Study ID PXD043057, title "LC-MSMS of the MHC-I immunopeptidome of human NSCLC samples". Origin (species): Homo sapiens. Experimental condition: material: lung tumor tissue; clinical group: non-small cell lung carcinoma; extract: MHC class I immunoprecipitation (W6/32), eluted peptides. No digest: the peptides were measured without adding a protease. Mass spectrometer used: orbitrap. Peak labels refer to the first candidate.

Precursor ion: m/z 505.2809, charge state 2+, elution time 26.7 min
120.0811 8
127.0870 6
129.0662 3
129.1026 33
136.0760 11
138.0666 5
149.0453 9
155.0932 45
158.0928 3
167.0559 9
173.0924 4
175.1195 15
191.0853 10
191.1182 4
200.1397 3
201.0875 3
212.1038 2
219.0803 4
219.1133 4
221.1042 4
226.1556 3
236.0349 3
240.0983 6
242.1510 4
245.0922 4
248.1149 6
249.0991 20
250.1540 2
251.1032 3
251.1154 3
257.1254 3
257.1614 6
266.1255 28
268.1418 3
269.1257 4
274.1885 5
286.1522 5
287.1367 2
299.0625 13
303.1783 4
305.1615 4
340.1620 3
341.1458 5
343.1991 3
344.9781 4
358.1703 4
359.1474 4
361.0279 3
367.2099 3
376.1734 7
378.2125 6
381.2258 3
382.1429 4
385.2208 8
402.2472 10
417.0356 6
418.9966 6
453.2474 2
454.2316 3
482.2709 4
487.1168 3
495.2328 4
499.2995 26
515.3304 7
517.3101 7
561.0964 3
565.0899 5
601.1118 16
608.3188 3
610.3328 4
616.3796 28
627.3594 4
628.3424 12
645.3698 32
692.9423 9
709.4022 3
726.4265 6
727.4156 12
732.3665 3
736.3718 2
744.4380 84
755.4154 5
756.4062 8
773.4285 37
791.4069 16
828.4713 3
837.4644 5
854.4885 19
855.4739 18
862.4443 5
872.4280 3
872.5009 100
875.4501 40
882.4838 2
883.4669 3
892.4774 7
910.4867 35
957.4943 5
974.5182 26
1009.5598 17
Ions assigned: LQ internal at 242.1510, b2-NH3 at 249.0991, QQ internal at 257.1254, y2-NH3 at 257.1614, b2 at 266.1255, y2 at 274.1885, QQT-H2O internal at 340.1620, QTL internal at 343.1991, QQT internal at 358.1703, b3-H2O at 376.1734, y3-NH3 at 385.2208, y3 at 402.2472, b4 at 495.2328, TLQR internal at 499.2995, y4 at 515.3304, b5 at 608.3188, y5 at 616.3796, y6-H2O at 726.4265, y6-NH3 at 727.4156, b6 at 736.3718, y6 at 744.4380, y7-H2O at 854.4885, y7-NH3 at 855.4739, y7 at 872.5009, b7-NH3 at 875.4501, b7 at 892.4774, precursor at 1009.5598
What it could be:
- HQQTLQRV (prob. 99%)
PTMs: none
Calculated monoisotopic mass: 1008.5465 Da
Matched intensity: 46%
Cleavages seen: 7 of 7
Protein match: Protein unc-13 homolog D (UNC13D, Q70J99)
Residues: 96-103
Precursor neutral mass: 1008.547 Da
Residues the ladder does not order: none